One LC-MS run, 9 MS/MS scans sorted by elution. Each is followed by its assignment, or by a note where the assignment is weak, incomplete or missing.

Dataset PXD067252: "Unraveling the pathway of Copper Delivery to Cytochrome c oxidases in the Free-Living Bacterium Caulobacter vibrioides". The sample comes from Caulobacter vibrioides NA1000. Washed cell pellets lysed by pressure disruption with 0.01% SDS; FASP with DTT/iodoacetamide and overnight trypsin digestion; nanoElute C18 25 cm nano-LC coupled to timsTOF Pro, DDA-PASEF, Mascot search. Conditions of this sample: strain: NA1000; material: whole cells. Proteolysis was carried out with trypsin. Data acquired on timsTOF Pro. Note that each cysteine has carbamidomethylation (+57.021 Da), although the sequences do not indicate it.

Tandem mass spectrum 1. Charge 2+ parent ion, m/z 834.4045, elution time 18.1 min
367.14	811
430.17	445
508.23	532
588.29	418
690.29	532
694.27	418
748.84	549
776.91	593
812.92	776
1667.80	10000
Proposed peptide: DNHVAACGGVGEAVRR - 0.60 / another sequence or form - 0.40
Explained peaks: prec at 1667.80 | b(3) at 367.14

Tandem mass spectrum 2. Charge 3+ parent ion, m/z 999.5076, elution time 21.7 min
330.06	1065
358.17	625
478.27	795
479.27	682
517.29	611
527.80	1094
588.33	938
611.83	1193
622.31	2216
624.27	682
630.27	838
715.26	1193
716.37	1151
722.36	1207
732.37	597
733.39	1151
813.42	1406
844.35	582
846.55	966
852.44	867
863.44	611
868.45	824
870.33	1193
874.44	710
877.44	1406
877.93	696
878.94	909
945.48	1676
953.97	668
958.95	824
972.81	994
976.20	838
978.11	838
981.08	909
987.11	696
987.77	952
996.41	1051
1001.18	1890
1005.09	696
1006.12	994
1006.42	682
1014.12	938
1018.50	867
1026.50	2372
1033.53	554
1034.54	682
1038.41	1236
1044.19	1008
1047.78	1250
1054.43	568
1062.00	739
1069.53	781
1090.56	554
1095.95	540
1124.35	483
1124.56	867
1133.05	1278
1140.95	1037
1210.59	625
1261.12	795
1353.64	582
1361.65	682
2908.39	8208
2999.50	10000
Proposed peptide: FRVNAGQTAPAQQGQAQPGQTQPGTTTKQ - 0.90
Modifications: none
Precursor mass error: +5.0 ppm
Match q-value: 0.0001
From protein: Tat pathway signal sequence domain protein (CCNA_03909, A0A0H3ID02)
Location: 212-240
Explained peaks: y(20)(2+) at 1026.50 | y(12)(2+) at 622.31 | b(9) at 945.48 | b(16)(2+) at 813.42 | b(17)(2+) at 877.44 | b(22)(2+) at 1133.05 | b(5) at 588.33 | b(20)(2+) at 1018.50 | b(22)-NH3(2+) at 1124.56 | y(21)(2+) at 1062.00 | b(8) at 874.44 | b(27)(2+) at 1361.65 | internal QTQ at 358.17 | b(4) at 517.29 | y(7) at 732.37

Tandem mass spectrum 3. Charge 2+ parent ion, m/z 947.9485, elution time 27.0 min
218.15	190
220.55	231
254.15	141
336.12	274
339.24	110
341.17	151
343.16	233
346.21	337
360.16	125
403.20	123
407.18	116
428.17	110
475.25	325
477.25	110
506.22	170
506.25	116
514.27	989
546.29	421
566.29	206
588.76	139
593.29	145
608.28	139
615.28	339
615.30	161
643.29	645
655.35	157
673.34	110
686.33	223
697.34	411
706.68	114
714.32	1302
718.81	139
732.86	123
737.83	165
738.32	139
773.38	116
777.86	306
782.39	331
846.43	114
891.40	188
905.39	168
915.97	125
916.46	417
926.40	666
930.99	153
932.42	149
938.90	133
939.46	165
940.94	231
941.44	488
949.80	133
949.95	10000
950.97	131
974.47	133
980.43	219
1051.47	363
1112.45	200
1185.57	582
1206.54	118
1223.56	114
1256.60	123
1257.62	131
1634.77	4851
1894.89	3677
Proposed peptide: IM[Oxidation]PGVSATAACESTVADAK - 0.90
Modifications: oxidation on M2
Precursor mass error: +0.7 ppm
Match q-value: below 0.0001
From protein: Zn-dependent hydrolase, glyoxalase II family (CCNA_00483, A0A0H3C6Y7)
Location: 200-218
Explained peaks: y(17) at 1634.77 | prec at 1894.89 | b(5) at 514.27 | y(10) at 1051.47 | y(9) at 980.43 | y(2) at 218.15 | y(18)(2+) at 891.40 | internal PGV at 254.15 | y(12)-NH3 at 1206.54 | b(8) at 773.38 | y(12) at 1223.56 | y(7)-H2O at 673.34

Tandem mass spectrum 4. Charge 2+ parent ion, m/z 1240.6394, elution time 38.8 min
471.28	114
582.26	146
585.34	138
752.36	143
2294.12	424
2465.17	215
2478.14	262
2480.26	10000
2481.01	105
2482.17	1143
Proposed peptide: SFFEAGIKPPPGVDPGAPMNPNLK - 0.60 / another sequence or form - 0.40
Explained peaks: prec at 2480.26 | b(5) at 582.26 | b(7) at 752.36 | y(5) at 585.34

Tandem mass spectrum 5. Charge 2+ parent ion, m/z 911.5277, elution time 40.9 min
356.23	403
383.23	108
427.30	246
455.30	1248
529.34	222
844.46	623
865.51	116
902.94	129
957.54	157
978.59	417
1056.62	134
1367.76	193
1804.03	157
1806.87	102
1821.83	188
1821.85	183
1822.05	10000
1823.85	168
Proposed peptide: KGVAVPDVVIPMSPLTAK - 0.90
Modifications: none
Precursor mass error: -1.4 ppm
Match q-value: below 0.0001
From protein: Pyruvate kinase (CCNA_02130, A0A0H3C915)
Location: 157-174
Explained peaks: prec at 1822.05 | b(5) at 455.30 | y(8) at 844.46 | b(10) at 978.59 | b(4) at 356.23 | a(5) at 427.30 | y(5) at 529.34 | y(13) at 1367.76 | y(9) at 957.54 | y(10) at 1056.62 | b(9) at 865.51 | internal PLTA at 383.23

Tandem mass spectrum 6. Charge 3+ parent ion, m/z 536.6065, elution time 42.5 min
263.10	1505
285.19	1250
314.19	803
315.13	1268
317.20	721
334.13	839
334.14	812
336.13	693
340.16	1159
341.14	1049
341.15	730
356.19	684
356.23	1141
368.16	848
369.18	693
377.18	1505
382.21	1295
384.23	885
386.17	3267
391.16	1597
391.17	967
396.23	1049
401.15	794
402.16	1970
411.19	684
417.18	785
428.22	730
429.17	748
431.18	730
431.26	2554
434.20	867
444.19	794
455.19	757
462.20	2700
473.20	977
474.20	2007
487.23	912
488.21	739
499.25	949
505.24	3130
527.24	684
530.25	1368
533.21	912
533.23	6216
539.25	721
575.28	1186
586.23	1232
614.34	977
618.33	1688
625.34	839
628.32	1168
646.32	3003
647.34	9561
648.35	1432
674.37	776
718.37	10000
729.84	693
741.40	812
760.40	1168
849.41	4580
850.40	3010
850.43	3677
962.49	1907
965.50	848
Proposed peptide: FDAAGAILMASENAVK - 0.99
Modifications: none
Precursor mass error: -3.0 ppm
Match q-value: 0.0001
From protein: Isovaleryl-CoA dehydrogenase, mitochondrial (CCNA_02254, A0A0H3C9D3)
Location: 320-335
Explained peaks: y(7) at 718.37 | y(6) at 647.34 | b(6) at 533.23 | y(8) at 849.41 | a(6) at 505.24 | b(7) at 646.32 | b(5) at 462.20 | y(4) at 431.26 | internal ASEN at 402.16 | y(9) at 962.49 | b(2) at 263.10 | internal ENA at 315.13 | b(7)-H2O at 628.32 | a(5) at 434.20 | b(3) at 334.14 | b(8)-H2O at 741.40 | b(5)-H2O at 444.19

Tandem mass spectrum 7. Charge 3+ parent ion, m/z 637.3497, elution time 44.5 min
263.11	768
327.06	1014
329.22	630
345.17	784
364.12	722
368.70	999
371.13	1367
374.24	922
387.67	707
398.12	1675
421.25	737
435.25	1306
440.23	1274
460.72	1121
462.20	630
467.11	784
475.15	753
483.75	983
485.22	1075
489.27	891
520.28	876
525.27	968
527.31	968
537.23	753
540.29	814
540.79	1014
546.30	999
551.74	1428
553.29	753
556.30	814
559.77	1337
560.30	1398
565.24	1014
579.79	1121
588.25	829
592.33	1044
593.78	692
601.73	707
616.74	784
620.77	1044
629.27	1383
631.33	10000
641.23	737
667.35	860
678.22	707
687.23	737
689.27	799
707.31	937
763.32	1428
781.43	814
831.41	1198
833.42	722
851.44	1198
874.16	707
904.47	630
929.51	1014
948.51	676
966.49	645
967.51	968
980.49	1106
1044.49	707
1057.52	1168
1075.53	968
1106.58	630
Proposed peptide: SGSLVHISGQISIAADGGIK - 0.90
Modifications: none
Precursor mass error: +0.2 ppm
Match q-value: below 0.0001
From protein: Endoribonuclease L-PSP (CCNA_02241, A0A0H3CA66)
Location: 33-52
Explained peaks: y(7) at 631.33 | y(6) at 560.30 | b(11)(2+) M+1 at 540.79 | b(10)(2+) at 483.75 | y(4) at 374.24 | y(5) at 489.27 | b(14)-NH3(2+) at 667.35 | b(11)(2+) at 540.29 | y(12)-H2O(2+) at 556.30 | b(8) at 781.43 | b(4) at 345.17 | b(10) at 966.49

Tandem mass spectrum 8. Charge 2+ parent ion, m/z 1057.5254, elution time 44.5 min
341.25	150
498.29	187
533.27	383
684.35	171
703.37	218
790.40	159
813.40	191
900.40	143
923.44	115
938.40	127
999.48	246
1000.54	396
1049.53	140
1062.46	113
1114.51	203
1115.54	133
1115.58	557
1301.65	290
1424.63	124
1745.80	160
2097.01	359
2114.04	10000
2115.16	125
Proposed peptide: LGVVEGEEWDPLSGLSAAER - 0.90
Modifications: none
Precursor mass error: +1.6 ppm
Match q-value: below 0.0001
From protein: Pyruvate dehydrogenase E1 component (CCNA_01263, A0A0H3C7Q0)
Location: 358-377
Explained peaks: prec at 2114.04 | y(11) at 1115.58 | y(10) at 1000.54 | y(5) at 533.27 | y(12) at 1301.65 | b(9) at 999.48 | y(7) at 703.37 | b(10) at 1114.51 | b(8) at 813.40 | b(5) at 498.29 | b(7) at 684.35 | y(16) at 1745.80 | y(8) at 790.40

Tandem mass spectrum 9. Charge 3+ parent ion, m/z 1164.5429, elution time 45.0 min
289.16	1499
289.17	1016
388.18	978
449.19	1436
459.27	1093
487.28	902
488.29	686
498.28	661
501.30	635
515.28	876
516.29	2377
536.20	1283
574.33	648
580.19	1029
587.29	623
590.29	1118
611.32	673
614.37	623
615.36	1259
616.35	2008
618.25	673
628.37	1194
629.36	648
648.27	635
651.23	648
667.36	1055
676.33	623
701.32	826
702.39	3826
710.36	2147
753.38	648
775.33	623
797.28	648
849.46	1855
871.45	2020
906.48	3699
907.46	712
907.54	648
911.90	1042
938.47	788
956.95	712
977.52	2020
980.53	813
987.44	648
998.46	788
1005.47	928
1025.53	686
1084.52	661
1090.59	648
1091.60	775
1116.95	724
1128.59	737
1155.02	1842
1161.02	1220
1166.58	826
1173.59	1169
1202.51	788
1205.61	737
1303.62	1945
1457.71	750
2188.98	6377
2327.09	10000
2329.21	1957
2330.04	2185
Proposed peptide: ISGSALVGGETAEMPGMYADGEYDLAGFSVGAVNR - 0.90
Modifications: none
Precursor mass error: +1.4 ppm
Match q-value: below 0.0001
From protein: Phosphoribosylformylglycinamidine cyclo-ligase (purM, A0A0H3C924)
Location: 134-168
Explained peaks: y(21) at 2188.98 | y(7) at 702.39 | y(9) at 906.48 | y(5) at 516.29 | b(10) at 871.45 | y(10) at 977.52 | b(14) at 1303.62 | y(8) at 849.46 | internal PGMY at 449.19 | y(6) at 615.36 | b(7) at 628.37 | y(4) at 459.27 | b(8)-H2O at 667.36 | y(2) at 289.17 | y(11) M+1 at 1091.60 | b(16) at 1457.71 | y(12) at 1205.61 | b(12)-H2O at 1025.53 | y(11) at 1090.59 | y(13)-NH3(2+) at 676.33